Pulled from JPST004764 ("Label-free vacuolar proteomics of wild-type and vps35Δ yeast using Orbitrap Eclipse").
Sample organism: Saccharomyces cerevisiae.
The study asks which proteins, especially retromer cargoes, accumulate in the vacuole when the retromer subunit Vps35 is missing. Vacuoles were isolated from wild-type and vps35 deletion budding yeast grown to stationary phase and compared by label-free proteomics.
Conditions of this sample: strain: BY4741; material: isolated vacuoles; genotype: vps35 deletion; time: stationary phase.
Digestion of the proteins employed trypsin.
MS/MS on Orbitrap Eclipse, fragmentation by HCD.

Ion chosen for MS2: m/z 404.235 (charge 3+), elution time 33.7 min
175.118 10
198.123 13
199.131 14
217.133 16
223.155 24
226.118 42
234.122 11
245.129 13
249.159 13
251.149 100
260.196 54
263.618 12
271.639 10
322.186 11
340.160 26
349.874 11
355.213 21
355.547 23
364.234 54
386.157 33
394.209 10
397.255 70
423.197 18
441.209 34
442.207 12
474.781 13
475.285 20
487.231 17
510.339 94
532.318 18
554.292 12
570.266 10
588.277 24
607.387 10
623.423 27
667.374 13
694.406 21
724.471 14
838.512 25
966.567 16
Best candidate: FPQNTLLHLK (confidence 99%)
Mods: none
Molecular formula: C57H91N15O14
Calculated mass: 1209.6870 Da
Intensity explained: 80%
From protein: Heat shock protein 70 homolog LHS1 (LHS1, P36016)
Measured neutral mass: 1209.683 Da
Order taken from the database: L9-K10
Annotated peaks:
- 198.123: PQ-CO internal
- 199.131: y3 2+
- 217.133: a2
- 223.155: LH-CO internal
- 226.118: PQ internal
- 245.129: b2
- 251.149: LH internal
- 260.196: y2
- 340.160: PQN internal
- 355.213: y9 3+
- 355.547: y9 3+ 13C
- 364.234: LLH internal
- 397.255: y3
- 441.209: PQNT internal
- 474.781: y8-H2O 2+
- 487.231: b4
- 510.339: y4
- 532.318: y9 2+
- 554.292: PQNTL internal
- 570.266: b5-H2O
- 588.277: b5
- 623.423: y5
- 667.374: PQNTLL internal
- 724.471: y6
- 838.512: y7
- 966.567: y8